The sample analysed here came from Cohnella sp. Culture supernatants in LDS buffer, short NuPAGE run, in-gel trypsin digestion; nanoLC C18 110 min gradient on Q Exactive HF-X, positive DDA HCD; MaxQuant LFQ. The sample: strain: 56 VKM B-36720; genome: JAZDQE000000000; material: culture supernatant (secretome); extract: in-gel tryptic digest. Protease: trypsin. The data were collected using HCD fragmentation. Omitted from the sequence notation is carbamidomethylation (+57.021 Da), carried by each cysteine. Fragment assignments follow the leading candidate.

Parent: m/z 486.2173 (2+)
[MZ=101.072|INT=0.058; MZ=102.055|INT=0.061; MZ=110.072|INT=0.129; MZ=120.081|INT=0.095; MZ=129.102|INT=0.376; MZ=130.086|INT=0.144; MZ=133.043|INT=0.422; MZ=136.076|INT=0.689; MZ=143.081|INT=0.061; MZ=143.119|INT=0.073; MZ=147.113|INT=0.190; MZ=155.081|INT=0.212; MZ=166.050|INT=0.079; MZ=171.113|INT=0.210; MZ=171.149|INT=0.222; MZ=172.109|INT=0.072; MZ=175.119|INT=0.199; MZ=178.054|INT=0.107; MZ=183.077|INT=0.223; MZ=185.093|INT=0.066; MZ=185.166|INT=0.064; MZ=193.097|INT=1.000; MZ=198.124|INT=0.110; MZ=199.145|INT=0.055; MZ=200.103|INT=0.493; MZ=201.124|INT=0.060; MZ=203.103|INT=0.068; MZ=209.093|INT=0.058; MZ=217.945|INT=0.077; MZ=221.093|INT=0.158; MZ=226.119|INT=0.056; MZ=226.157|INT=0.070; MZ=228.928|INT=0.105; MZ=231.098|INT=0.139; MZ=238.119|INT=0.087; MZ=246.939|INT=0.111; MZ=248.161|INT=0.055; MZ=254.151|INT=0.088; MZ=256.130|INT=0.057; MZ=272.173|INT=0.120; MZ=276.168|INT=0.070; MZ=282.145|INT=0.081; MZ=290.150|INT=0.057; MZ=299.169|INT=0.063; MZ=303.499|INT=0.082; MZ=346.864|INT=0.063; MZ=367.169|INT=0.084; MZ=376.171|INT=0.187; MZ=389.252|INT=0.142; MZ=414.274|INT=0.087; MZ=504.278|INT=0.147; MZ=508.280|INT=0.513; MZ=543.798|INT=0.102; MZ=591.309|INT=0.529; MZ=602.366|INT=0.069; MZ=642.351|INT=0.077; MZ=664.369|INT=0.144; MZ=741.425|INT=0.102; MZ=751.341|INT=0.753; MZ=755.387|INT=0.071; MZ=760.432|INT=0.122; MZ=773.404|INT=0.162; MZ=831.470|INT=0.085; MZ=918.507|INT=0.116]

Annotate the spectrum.
imm(C(cam)) (133.043); imm(Y) (136.076); y1 (175.119); a2 (193.097); b2 (221.093); y2 (276.168); y6-H2O++ (367.169); y6++ (376.171); y3 (389.252); y4 (504.278); y5 (591.309); y6 (751.341)

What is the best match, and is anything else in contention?
#1 GYCSDLTR | probable, 95%